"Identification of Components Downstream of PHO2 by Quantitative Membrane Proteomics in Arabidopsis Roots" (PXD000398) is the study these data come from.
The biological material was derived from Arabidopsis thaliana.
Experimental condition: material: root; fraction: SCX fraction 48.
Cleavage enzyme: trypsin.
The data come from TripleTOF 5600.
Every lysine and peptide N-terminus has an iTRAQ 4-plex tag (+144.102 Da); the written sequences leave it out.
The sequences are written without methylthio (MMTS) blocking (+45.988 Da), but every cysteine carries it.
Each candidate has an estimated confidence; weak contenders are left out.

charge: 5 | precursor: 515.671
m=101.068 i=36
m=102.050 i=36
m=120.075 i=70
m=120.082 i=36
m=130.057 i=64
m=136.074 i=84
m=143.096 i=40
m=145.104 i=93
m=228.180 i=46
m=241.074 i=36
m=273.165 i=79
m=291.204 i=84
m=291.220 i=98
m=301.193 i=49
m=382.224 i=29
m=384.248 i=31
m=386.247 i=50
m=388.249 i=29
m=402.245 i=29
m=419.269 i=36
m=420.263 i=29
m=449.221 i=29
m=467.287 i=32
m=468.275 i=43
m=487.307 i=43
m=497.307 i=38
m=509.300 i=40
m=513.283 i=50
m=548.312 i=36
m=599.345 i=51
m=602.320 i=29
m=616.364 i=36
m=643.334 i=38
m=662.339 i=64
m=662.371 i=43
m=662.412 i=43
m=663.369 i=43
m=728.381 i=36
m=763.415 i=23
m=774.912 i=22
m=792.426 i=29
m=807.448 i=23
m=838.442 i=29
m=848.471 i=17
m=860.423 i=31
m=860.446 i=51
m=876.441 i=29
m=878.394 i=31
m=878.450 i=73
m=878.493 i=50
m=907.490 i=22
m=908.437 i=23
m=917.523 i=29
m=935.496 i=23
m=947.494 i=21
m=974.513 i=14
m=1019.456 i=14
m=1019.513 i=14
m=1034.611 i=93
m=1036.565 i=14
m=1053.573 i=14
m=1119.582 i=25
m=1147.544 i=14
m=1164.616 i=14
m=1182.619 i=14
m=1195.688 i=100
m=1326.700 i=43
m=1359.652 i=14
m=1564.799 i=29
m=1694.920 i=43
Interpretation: QLEFTDIQEEYVKDEQK [99%]
PTMs: only the fixed ones | Molecular formula: C106[13C]9H180N25[15N]3O38 | Bonds covered: 14 of 16 | Measured neutral mass: 2573.319 Da | Order not fixed by the main ion series: E3-F4, K13-D14
Identified fragments:
291.220 y1 +K
419.269 y2 +Q
548.312 y3 +E
468.275 y5 2+ +KD
1034.611 y6 +V
599.345 y7 2+ +Y
1326.700 y8 +E
728.381 y9 2+ +E
792.426 y10 2+ +Q
273.165 b1 +Q
386.247 b2 +L
662.371 b4 +EF
763.415 b5 +T
878.450 b6 +D
1119.582 b8 +IQ
402.245 y2-NH3
917.523 y5-H2O
509.300 y6-NH3 2+
860.423 b6-H2O
974.513 b7-NH3
1359.652 b10-H2O
947.494 b13-H2O 2+
487.307 a3
120.082 immonium F
136.074 immonium Y